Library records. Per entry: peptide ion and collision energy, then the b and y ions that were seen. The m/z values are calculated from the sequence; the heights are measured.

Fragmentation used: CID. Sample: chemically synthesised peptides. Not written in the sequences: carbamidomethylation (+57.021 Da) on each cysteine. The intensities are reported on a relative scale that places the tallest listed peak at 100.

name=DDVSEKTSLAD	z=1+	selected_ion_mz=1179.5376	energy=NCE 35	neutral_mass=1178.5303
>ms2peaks
546.204,4 <b5>
634.341,10 <y6>
674.299,10 <b6>
763.383,5 <y7>
775.347,42 <b7>
850.415,14 <y8>
862.379,25 <b8>
949.484,41 <y9>
975.463,100 <b9>
1046.500,64 <b10>
1064.511,33 <y10>

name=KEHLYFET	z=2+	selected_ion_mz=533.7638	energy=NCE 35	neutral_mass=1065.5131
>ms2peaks
249.108,8 <y2>
258.145,3 <b2>
395.204,10 <b3>
396.177,9 <y3>
409.713,7 <b6 2+>
469.716,2 <y7 2+>
474.235,100 <b7 2+>
508.288,22 <b4>
559.240,6 <y4>
671.351,25 <b5>
672.324,11 <y5>
809.383,5 <y6>
818.420,20 <b6>
947.462,17 <b7>

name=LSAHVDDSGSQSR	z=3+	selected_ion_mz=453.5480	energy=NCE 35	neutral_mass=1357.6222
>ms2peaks
175.119,1 <y1>
195.608,1 <y3 2+>
201.123,3 <b2>
239.124,4 <y4 2+>
262.151,8 <y2>
267.635,4 <y5 2+>
311.151,4 <y6 2+>
312.161,3 <b6 2+>
369.674,8 <b7 2+>
390.210,19 <y3>
409.219,2 <b4>
413.190,14 <b8 2+>
426.178,1 <y8 2+>
441.701,100 <b9 2+>
475.712,7 <y9 2+>
477.242,14 <y4>
485.217,6 <b10 2+>
508.288,2 <b5>
534.263,17 <y5>
544.242,1 <y10 2+>
549.247,3 <b11 2+>
579.760,14 <y11 2+>
592.763,1 <b12 2+>
621.295,3 <y6>
623.315,25 <b6>
736.322,1 <y7>
738.342,6 <b7>
825.374,5 <b8>
882.395,2 <b9>

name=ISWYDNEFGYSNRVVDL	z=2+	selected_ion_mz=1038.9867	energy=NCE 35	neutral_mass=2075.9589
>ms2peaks
346.197,3 <y3>
387.203,2 <b3>
445.266,2 <y4>
550.266,3 <b4>
585.301,2 <y10 2+>
601.367,9 <y5>
665.293,13 <b5>
715.410,17 <y6>
764.357,2 <y13 2+>
779.336,9 <b6>
802.442,89 <y7>
816.857,9 <b13 2+>
845.889,12 <y14 2+>
866.392,56 <b14 2+>
908.378,50 <b7>
915.926,88 <b15 2+>
938.929,62 <y15 2+>
965.505,35 <y8>
973.439,100 <b16 2+>
982.445,8 <y16 2+>
1022.527,50 <y9>
1055.447,5 <b8>
1112.468,5 <b9>
1169.595,54 <y10>
1275.532,15 <b10>
1298.638,14 <y11>
1362.564,4 <b11>
1412.680,24 <y12>
1476.607,3 <b12>
1527.707,20 <y13>
1632.708,10 <b13>
1690.771,11 <y14>
1731.776,11 <b14>
1830.845,1 <b15>

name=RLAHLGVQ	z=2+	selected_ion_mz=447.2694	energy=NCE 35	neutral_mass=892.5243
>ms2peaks
147.076,41 <y1>
239.648,2 <b4 2+>
246.145,16 <y2>
270.192,5 <b2>
296.190,9 <b5 2+>
303.166,9 <y3>
324.701,93 <b6 2+>
341.230,13 <b3>
369.219,1 <y7 2+>
374.235,100 <b7 2+>
416.250,32 <y4>
478.288,61 <b4>
553.309,10 <y5>
591.373,52 <b5>
624.346,2 <y6>
648.394,28 <b6>
737.430,1 <y7>
747.462,88 <b7>

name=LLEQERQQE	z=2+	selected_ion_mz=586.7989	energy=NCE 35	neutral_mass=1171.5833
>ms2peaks
227.175,22 <b2>
276.119,7 <y2>
356.218,10 <b3>
385.214,2 <b6 2+>
404.178,3 <y3>
409.194,1 <y6 2+>
449.243,8 <b7 2+>
473.715,20 <y7 2+>
484.277,11 <b4>
513.272,100 <b8 2+>
530.257,20 <y8 2+>
560.279,44 <y4>
613.319,12 <b5>
689.321,23 <y5>
769.420,18 <b6>
817.380,32 <y6>
897.479,30 <b7>
946.422,43 <y7>
1025.537,5 <b8>
1059.506,3 <y8>

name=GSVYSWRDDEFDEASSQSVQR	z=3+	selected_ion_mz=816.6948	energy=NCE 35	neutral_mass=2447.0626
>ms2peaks
245.143,1 <y4 2+>
303.178,19 <y2>
402.246,16 <y3>
407.193,4 <b4>
431.723,3 <y8 2+>
476.220,3 <b8 2+>
489.278,62 <y4>
494.225,3 <b5>
496.244,4 <y9 2+>
533.733,2 <b9 2+>
553.757,4 <y10 2+>
598.254,13 <b10 2+>
617.337,44 <y5>
627.291,5 <y11 2+>
671.789,11 <b11 2+>
680.304,4 <b6>
691.813,5 <y12 2+>
704.369,72 <y6>
729.302,35 <b12 2+>
749.326,3 <y13 2+>
791.401,100 <y7>
793.823,45 <b13 2+>
806.840,10 <y14 2+>
829.342,37 <b14 2+>
836.405,7 <b7>
862.438,41 <y8>
872.858,54 <b15 2+>
884.890,6 <y15 2+>
916.374,28 <b16 2+>
951.432,5 <b8>
977.930,8 <y16 2+>
980.403,71 <b17 2+>
991.480,15 <y9>
1021.446,23 <y17 2+>
1023.919,38 <b18 2+>
1066.459,6 <b9>
1073.453,43 <b19 2+>
1102.978,23 <y18 2+>
1106.507,11 <y10>
1137.483,84 <b20 2+>
1152.512,4 <y19 2+>
1195.501,14 <b10>
1253.576,4 <y11>
1342.570,10 <b11>
1457.597,7 <b12>
1586.639,5 <b13>
1657.677,3 <b14>

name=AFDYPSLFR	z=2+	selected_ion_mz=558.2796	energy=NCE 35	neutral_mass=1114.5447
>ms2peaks
219.113,15 <b2>
310.182,1 <y5 2+>
322.187,5 <y2>
334.140,30 <b3>
391.713,1 <y6 2+>
435.271,1 <y3>
449.227,1 <y7 2+>
497.203,33 <b4>
522.303,8 <y4>
594.256,3 <b5>
619.356,100 <y5>
782.420,25 <y6>
794.372,3 <b7>
897.446,58 <y7>
941.440,2 <b8>

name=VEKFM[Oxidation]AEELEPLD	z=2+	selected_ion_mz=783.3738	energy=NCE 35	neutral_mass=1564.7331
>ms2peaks
247.129,3 <y2>
344.182,48 <y3>
473.224,6 <y4>
504.282,2 <b4>
586.308,3 <y5>
611.787,1 <b10 2+>
651.317,10 <b5>
660.313,8 <b11 2+>
715.351,7 <y6>
716.855,13 <b12 2+>
722.354,5 <b6>
844.393,3 <y7>
851.397,16 <b7>
915.431,6 <y8>
980.439,7 <b8>
1062.466,2 <y9>
1093.523,17 <b9>
1209.534,4 <y10>
1222.566,100 <b10>
1337.629,2 <y11>

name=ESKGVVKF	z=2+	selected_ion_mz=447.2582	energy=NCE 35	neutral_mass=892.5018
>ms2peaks
166.086,96 <y1>
201.603,10 <b4 2+>
217.082,6 <b2>
246.663,2 <y4 2+>
294.181,45 <y2>
300.671,3 <b6 2+>
339.221,15 <y6 2+>
345.177,2 <b3>
364.719,84 <b7 2+>
382.737,90 <y7 2+>
393.250,29 <y3>
402.198,6 <b4>
492.318,2 <y4>
501.267,9 <b5>
549.340,31 <y5>
600.335,36 <b6>
677.434,7 <y6>
728.430,100 <b7>
764.466,5 <y7>

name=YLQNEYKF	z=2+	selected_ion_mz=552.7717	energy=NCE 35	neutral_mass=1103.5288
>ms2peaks
166.086,16 <y1>
277.155,31 <b2>
293.647,1 <y4 2+>
294.181,19 <y2>
405.213,14 <b3>
414.698,11 <y6 2+>
457.245,24 <y3>
470.232,35 <b7 2+>
471.240,8 <y7 2+>
519.256,5 <b4>
586.287,7 <y4>
648.299,19 <b5>
700.330,33 <y5>
811.362,54 <b6>
828.389,100 <y6>
939.457,33 <b7>
941.473,7 <y7>

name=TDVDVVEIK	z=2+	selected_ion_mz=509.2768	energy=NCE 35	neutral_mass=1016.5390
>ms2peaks
147.113,1 <y1>
217.082,39 <b2>
260.197,9 <y2>
316.150,18 <b3>
389.239,15 <y3>
401.239,12 <y7 2+>
431.177,17 <b4>
458.753,4 <y8 2+>
488.308,34 <y4>
530.246,15 <b5>
587.376,18 <y5>
629.314,11 <b6>
702.403,68 <y6>
758.357,9 <b7>
801.472,100 <y7>
871.441,9 <b8>
916.499,4 <y8>